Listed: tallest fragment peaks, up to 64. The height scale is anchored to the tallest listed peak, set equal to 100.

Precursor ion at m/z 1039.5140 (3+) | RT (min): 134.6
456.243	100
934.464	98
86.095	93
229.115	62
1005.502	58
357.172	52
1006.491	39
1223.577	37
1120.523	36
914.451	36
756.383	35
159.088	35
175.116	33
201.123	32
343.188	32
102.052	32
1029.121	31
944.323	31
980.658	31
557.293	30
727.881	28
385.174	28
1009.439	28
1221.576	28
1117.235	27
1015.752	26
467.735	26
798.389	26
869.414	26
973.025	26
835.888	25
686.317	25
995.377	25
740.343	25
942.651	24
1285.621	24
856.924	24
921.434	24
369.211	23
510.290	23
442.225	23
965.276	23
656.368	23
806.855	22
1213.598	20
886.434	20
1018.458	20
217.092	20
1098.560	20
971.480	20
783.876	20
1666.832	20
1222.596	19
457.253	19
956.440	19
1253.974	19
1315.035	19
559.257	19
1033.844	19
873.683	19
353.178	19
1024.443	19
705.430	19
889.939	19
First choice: DLAGVTVEELANELGAELATDAPTDAFVER
Probability correct: 90%
Alternatives: nothing close
Molecular formula: C134H214N34O51 | Backbone bonds with an ion: 12 of 29 | From protein: Cobyrinic acid ac-diamide synthase (pta, I3R3A5) | Protein positions: 208-237 | Species: Haloferax mediterranei | Neutral mass: 3115.520 Da
Labelled peaks: y1 175.116 | y8 934.464 | y8++ 467.735 | y9 1005.502 | y10 1120.523 | y11 1221.576 | b2 229.115 | b4 357.172 | b5 456.243 | b6 557.293 | b7 656.368 | b9 914.451 | b11 1098.560 | y23-NH3++ 1222.596 | a2 201.123 | prec-NH3+++ 1033.844 | internal TDAP 385.174 | immonium L/I 86.095

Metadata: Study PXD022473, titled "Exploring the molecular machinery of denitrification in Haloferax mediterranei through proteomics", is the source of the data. In terms of species, the sample is from Haloferax mediterranei ATCC 33500. The protease used was trypsin. These are CID spectra.